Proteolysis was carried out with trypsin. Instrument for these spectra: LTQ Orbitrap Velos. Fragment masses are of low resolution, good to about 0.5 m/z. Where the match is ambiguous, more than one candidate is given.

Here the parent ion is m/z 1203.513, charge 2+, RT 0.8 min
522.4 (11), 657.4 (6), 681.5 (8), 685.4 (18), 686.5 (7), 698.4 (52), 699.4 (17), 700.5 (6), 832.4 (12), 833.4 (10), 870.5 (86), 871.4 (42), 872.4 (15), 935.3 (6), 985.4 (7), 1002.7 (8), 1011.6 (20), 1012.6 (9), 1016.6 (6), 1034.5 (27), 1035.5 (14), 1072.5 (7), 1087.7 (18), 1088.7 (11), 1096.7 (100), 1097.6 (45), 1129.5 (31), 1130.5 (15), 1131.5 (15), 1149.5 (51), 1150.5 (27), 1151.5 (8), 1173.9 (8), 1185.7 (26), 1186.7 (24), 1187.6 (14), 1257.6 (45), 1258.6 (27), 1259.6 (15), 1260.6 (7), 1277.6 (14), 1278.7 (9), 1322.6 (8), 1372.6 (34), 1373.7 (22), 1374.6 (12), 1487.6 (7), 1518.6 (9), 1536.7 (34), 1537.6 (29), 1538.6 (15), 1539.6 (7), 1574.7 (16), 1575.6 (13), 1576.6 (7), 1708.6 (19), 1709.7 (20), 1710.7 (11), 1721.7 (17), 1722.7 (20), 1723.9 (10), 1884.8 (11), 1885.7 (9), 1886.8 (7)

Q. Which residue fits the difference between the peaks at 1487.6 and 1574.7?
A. The separation is 87.1, consistent with serine (S) at residue mass 87.0.

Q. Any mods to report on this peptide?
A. No.

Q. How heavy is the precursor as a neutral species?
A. 2405.011 Da, where the mass equals 2 times (m/z − 1.00728).

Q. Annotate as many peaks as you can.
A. b5 = 522.4, a6 = 657.4, b6 = 685.4, b6 M+1 = 686.5, y5 = 698.4, y5 M+1 = 699.4, b7 = 832.4, y7 = 870.5, y7 M+1 = 871.4, y8 = 985.4, y17++ = 1011.6, b9-H2O = 1016.6, b9 = 1034.5, b9 M+1 = 1035.5, y9 = 1072.5, y19-H2O++ = 1087.7, y19++ = 1096.7, y10 = 1129.5, y10 M+1 = 1130.5, b10 = 1149.5, b10 M+1 = 1150.5, y11 = 1257.6, y11 M+1 = 1258.6, b11 = 1277.6, b11 M+1 = 1278.7, y12 = 1372.6, y12 M+1 = 1373.7, y13 = 1487.6, b14-H2O = 1518.6, b14 = 1536.7, b14 M+1 = 1537.6, y14 = 1574.7, y14 M+1 = 1575.6, b16 = 1708.6, b16 M+1 = 1709.7, y15 = 1721.7, y15 M+1 = 1722.7, y16 = 1884.8, y16 M+1 = 1885.7

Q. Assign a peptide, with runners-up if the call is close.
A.
- VDGLHYFSDDKGSDGDQTYMR [0.99]

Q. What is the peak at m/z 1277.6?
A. Peak m/z 1277.6 -> b11: the first 11 residues (VDGLHYFSDDK), charge 1+.

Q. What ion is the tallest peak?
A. Ion y19++ is the peak at m/z 1096.7: the last 19 residues (GLHYFSDDKGSDGDQTYMR), charge 2+.